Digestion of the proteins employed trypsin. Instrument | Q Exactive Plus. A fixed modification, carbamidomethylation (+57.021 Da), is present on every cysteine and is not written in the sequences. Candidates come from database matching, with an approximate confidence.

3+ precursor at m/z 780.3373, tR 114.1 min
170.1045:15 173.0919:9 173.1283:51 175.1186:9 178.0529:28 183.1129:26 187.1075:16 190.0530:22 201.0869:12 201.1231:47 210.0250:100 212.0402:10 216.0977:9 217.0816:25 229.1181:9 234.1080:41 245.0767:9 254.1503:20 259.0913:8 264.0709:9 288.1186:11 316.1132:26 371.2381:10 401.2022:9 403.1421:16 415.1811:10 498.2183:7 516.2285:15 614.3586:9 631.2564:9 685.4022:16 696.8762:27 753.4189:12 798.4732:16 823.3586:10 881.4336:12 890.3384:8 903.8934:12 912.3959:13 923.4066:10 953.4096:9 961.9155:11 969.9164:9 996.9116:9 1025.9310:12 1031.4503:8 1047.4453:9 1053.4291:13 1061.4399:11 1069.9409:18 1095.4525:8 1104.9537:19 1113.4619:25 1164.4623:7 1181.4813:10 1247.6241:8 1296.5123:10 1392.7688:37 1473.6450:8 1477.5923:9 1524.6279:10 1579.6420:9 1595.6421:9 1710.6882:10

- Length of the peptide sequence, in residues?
  The peptide has 21 residues.

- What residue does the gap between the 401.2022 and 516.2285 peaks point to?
  Spacing 115.0263 -> aspartate (D), residue mass 115.0269.

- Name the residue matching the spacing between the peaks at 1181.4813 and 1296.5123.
  The spacing of 115.0310 matches aspartate (D), whose residue mass is 115.0269.

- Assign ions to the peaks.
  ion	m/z
y2	234.11
y8	890.34
y10	1181.48
y11	1296.51
y13	1524.63
y14	1595.64
y15	1710.69
y16²⁺	912.40
y17²⁺	969.92
y19²⁺	1069.94
y20²⁺	1113.46
b2	201.12
b4	401.20
b5	516.23
b17²⁺	923.41
y2-H2O	216.10
y2-NH3	217.08
y10-NH3	1164.46
y19-NH3²⁺	1061.44
y20-NH3²⁺	1104.95
b2-H2O	183.11
b3-H2O	254.15
b5-H2O	498.22
b20-NH3²⁺	1095.45
a2	173.13
internal-AE-CO	173.09
internal-AE	201.09
internal-DL	229.12
internal-ED	245.08
internal-SAE	288.12
internal-AED	316.11
internal-SAED	403.14
internal-DLDA	415.18

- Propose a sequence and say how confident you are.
  ISAEDLDADLDKYHSGDMETN
How sure: 99%
Also possible: none in contention

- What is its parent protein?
  THO complex subunit 4A (ALY1, Q8L773), residues 224 to 244; the same sequence is also encoded elsewhere (other genes: 2).